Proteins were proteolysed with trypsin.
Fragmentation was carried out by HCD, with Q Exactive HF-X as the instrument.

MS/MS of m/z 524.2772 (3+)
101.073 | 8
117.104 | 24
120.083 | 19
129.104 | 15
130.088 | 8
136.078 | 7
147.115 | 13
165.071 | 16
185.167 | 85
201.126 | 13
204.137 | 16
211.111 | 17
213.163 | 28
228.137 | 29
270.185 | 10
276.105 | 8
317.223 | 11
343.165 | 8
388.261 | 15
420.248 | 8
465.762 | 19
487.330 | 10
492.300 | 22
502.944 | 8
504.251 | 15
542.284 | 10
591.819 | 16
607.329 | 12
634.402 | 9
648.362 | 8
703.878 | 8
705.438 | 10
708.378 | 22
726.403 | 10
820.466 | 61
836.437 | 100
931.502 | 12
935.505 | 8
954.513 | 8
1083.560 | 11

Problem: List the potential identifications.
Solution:
1. M(ox)QLVEDLYRPYK - 99%

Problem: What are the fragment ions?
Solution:
591.82: y9^2
129.10: y1-18
147.12: y1
1083.56: y8
726.40: y5
542.28: y8^2
130.09: y1-17
703.88: y11-17^2
101.07: Q immonium
276.11: b2
502.94: p-64^3
954.51: y7
420.25: y6^2
648.36: y10^2
136.08: Y immonium
Apparently also in the isolation window: VQDAFVAIGK/2 at m/z 524.30, with y2 204.14, b2 228.14, y3 317.22, b3 343.17, y4 388.26, y5 487.33, y6 634.40, y7 705.44, y8 820.47